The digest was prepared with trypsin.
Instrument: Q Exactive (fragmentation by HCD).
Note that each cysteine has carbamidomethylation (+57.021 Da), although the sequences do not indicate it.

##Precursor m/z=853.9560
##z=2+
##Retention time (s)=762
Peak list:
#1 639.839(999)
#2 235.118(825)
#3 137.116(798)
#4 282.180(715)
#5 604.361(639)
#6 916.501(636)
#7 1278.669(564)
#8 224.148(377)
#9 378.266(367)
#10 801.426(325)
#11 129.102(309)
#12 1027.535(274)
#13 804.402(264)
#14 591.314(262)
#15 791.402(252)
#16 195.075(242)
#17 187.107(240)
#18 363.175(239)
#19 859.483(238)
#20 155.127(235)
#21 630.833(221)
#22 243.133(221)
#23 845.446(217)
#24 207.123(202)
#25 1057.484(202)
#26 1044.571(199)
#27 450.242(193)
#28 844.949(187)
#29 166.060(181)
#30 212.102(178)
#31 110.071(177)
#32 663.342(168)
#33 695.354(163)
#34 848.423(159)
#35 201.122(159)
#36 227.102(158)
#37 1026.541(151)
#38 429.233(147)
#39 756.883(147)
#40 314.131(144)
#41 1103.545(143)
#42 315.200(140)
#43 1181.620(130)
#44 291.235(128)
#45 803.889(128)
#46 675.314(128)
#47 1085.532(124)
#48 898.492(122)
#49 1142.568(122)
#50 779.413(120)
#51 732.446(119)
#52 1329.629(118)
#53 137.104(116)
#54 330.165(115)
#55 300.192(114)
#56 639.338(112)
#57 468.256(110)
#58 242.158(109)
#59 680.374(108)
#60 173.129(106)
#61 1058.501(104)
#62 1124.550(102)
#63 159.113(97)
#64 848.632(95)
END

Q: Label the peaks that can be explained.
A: {"immonium H": 110.071, "y1-H2O": 137.116, "y1": 155.127, "a2": 159.113, "int(SL-CO)": 173.129, "b2": 187.107, "int(SL)": 201.122, "int(PH-CO)": 207.123, "int(GPG)": 212.102, "int(SK(+8.01))": 224.148, "int(EP)": 227.102, "int(PH)": 235.118, "int(LE)": 243.133, "b3-H2O": 282.180, "y2": 291.235, "b3": 300.192, "int(PES)": 314.131, "int(SLE)": 330.165, "int(PHQ)": 363.175, "y3": 378.266, "b4": 429.233, "y9-NH3²⁺": 450.242, "y11²⁺": 591.314, "y5": 604.361, "y12-H2O²⁺": 630.833, "y12²⁺": 639.839, "b6": 663.342, "y13-H2O²⁺": 695.354, "b7": 791.402, "precursor-H2O²⁺": 844.949, "precursor-NH3²⁺": 845.446, "b8": 848.423, "y8": 859.483, "y9-H2O": 898.492, "y9": 916.501, "y10-NH3": 1027.535, "y10": 1044.571, "b11-H2O": 1085.532, "b11": 1103.545, "y11": 1181.620, "y12": 1278.669, "b13": 1329.629}

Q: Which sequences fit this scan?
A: VSLEPHQGPGTPESK(+8.01)K(+8.01) (very high)

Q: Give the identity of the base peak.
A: The signal at m/z 639.839 is annotated y12²⁺: the last 12 residues (PHQGPGTPESKK), charge 2+.